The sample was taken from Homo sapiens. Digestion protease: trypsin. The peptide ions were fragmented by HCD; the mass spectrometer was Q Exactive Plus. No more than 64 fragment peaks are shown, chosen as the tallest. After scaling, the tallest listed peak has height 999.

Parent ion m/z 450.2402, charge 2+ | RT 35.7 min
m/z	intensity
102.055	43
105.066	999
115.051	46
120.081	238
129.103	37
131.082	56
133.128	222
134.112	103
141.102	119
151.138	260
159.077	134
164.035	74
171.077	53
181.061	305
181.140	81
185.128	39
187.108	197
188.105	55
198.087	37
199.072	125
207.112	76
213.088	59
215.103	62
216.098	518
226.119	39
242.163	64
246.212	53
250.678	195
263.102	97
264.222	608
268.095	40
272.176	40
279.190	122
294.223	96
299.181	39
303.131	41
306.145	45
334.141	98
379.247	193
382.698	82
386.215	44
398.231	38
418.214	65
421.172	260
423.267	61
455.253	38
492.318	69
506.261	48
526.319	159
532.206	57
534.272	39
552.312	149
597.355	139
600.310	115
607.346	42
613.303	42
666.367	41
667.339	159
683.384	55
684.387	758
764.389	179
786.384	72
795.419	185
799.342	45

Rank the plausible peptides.
1. SQSAFDLK[+4.0251] | secure

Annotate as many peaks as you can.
[(151.138, "y1"), (264.222, "y2"), (379.247, "y3"), (526.319, "y4"), (597.355, "y5"), (299.181, "y5²⁺"), (684.387, "y6"), (216.098, "b2"), (303.131, "b3"), (133.128, "y1-H2O"), (134.112, "y1-NH3"), (246.212, "y2-H2O"), (795.419, "y7-NH3"), (198.087, "b2-H2O"), (199.072, "b2-NH3"), (188.105, "a2"), (131.082, "internal SA-CO"), (159.077, "internal SA"), (263.102, "internal FD"), (306.145, "internal SAF"), (334.141, "internal AFD"), (421.172, "internal SAFD"), (120.081, "immonium F")]

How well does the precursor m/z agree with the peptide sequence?
The calculated m/z comes out at 450.2422, for an error of -4.4 ppm.

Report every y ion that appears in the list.
y1, y2, y3, y4, y5 and y6.

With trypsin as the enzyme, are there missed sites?
No missed sites.